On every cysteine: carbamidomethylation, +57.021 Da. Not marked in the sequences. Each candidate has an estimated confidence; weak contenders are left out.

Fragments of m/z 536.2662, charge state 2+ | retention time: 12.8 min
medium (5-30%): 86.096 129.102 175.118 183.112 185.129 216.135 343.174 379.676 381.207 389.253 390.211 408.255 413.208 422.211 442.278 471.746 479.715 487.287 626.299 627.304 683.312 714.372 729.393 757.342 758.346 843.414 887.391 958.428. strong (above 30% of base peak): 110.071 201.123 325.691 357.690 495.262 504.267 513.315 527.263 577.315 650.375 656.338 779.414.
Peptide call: EVEHAM(+15.99)AIR
Est. probability: 0.99
Other possibilities: none in contention
Theoretical neutral mass: 1070.5179 Da | Error: -0.0 ppm | Intensity explained: 57% | Cleavages seen: 5 of 8 | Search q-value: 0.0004 | Source protein: NADH:ubiquinone reductase (non-electrogenic) (TGME49_288830, S8EWS1) | Protein's organism: Toxoplasma gondii | Observed mass: 1070.518 Da | Residues the ladder does not order: A5-I8
Interpreted peaks: {"175.118": "y(1)", "577.315": "y(5)", "714.372": "y(6)", "357.690": "y(6)(2+)", "843.414": "y(7)", "422.211": "y(7)(2+)", "471.746": "y(8)(2+)", "442.278": "y(4)-CH4SO", "513.315": "y(5)-CH4SO", "650.375": "y(6)-CH4SO", "325.691": "y(6)-CH4SO(2+)", "779.414": "y(7)-CH4SO", "390.211": "y(7)-CH4SO(2+)", "413.208": "y(7)-H2O(2+)", "201.123": "a(2)", "504.267": "prec-CH4SO(2+)", "527.263": "prec-H2O(2+)", "86.096": "L/I immonium", "110.071": "H immonium"}

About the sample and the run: Sample source (organism): Toxoplasma gondii ME49. Conditions of this sample: strain: ME49; extract: in-gel tryptic digest. Digestion enzyme: trypsin. MS instrument: Orbitrap Eclipse.